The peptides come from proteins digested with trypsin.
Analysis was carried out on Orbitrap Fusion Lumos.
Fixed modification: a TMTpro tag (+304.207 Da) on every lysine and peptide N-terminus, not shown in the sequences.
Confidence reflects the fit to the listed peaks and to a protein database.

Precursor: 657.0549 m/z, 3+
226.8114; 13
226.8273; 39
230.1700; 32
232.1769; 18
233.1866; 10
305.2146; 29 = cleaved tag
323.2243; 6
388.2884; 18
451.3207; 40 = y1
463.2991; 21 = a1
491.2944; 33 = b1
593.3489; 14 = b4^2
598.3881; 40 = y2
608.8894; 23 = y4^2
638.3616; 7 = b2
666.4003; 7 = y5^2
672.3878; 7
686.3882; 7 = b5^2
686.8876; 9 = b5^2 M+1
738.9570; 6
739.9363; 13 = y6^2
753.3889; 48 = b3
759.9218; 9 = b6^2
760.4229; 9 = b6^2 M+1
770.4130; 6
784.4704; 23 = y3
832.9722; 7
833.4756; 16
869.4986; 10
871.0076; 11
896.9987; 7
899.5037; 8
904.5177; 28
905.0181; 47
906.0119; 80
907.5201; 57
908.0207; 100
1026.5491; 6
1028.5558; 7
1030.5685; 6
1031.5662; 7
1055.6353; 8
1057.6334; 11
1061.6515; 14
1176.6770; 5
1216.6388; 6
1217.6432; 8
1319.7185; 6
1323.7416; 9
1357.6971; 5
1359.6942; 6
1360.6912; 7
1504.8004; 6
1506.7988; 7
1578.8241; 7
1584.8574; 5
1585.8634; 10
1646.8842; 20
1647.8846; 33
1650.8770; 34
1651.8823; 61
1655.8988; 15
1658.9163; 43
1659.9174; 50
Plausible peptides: {"WFDKWFK": "99%"}
Calculated monoisotopic mass: 1968.1443 Da
Intensity explained: 26%
Bonds covered: 6 of 6
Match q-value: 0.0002
Precursor neutral mass: 1968.143 Da